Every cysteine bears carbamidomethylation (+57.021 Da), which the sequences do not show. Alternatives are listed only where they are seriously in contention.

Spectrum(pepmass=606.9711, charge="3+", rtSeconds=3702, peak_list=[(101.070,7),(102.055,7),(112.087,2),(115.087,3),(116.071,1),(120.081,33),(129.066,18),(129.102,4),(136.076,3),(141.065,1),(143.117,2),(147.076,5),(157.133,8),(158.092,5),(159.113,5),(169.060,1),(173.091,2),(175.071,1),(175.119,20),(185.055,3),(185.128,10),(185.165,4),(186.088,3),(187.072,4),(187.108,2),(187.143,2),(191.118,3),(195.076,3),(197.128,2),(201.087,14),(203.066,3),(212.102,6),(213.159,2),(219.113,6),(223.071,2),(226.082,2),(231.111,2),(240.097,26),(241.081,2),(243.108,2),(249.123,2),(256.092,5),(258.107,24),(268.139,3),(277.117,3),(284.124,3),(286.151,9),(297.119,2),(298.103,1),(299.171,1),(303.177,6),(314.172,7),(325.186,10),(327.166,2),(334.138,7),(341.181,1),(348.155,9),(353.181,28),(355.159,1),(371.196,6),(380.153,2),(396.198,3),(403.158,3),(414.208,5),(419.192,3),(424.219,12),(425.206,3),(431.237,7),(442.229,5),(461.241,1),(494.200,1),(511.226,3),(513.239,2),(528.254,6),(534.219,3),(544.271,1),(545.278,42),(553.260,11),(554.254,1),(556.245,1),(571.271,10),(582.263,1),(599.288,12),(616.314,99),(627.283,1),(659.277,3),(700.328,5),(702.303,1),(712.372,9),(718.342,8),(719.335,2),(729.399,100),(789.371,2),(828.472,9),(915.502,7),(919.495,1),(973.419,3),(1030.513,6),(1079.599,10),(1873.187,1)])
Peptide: EQIAEFADSVIANQQR, 99%
PTMs: none; Chemical formula: C77H123N23O28; Precursor mass error: +0.4 ppm; Intensity explained: 84%; Backbone bonds with an ion: 14 of 15; Source protein: Alcohol dehydrogenase iron-type/glycerol dehydrogenase GldA domain-containing protein (HMPREF9195_01866, A0AA87NKV4); Position in protein: 333-348; Measured neutral mass: 1817.891 Da
What each peak is: {"Q immonium": 101.070, "a1": 102.055, "R-NH3 immonium": 112.087, "F immonium": 120.081, "int. IA-CO": 157.133, "y1-NH3": 158.092, "int. SV-CO": 159.113, "int. AE-CO": 173.091, "int. DS-CO": 175.071, "y1": 175.119, "int. DS-H2O": 185.055, "int. IA": 185.128, "int. VI-CO": 185.165, "int. AN": 186.088, "int. AD": 187.072, "int. SV": 187.108, "int. FA-CO": 191.118, "int. AE": 201.087, "int. DS": 203.066, "int. VI": 213.159, "int. FA": 219.113, "b2-H2O": 240.097, "b2-NH3": 241.081, "int. NQ": 243.108, "int. EF-CO": 249.123, "b2": 258.107, "int. EF": 277.117, "y2-NH3": 286.151, "int. IAN": 299.171, "y2": 303.177, "int. IAE": 314.172, "int. FAD": 334.138, "int. AEF": 348.155, "b3-H2O": 353.181, "b3": 371.196, "y3-NH3": 414.208, "int. AEFA": 419.192, "b4-H2O": 424.219, "b4-NH3": 425.206, "y3": 431.237, "b4": 442.229, "int. IAEF": 461.241, "y4-NH3": 528.254, "y4": 545.278, "b5-H2O": 553.260, "b5-NH3": 554.254, "b5": 571.271, "y5-NH3": 599.288, "y5": 616.314, "b6-H2O": 700.328, "y6-NH3": 712.372, "b6": 718.342, "y6": 729.399, "b7": 789.371, "y7": 828.472, "y8": 915.502, "b9-H2O": 973.419, "y9": 1030.513}

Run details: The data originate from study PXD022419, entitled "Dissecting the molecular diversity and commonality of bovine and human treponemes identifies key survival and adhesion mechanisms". Sample details: material: cell pellet. Digestion was done with trypsin. MS instrument: Q Exactive.